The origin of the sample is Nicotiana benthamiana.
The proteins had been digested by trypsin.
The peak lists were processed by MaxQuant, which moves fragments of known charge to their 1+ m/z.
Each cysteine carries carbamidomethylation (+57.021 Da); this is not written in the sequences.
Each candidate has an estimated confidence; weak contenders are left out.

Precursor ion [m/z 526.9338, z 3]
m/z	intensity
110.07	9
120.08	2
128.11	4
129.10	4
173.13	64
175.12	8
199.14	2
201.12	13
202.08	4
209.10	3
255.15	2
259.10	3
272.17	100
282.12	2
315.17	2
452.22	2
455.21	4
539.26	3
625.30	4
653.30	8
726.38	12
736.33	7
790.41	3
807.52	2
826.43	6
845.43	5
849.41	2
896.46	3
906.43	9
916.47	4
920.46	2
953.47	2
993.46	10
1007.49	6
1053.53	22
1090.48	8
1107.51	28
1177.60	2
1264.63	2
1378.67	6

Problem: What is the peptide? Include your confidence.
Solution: SINSGISGHPIEDPR - secure, 99%

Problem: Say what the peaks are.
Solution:
110.07  Imm-H
173.13  a2
175.12  y1
201.12  b2
202.08  NS internal
255.15  y2-NH3
259.10  NSG internal
272.17  y2
282.12  SGH internal
315.17  b3
455.21  PIED internal
726.38  y6
920.46  y8
1007.49  y9
1177.60  y11
1264.63  y12
1378.67  y13

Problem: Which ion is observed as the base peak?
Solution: That's y2 at m/z 272.17, in other words the last 2 residues (PR), charge 1+.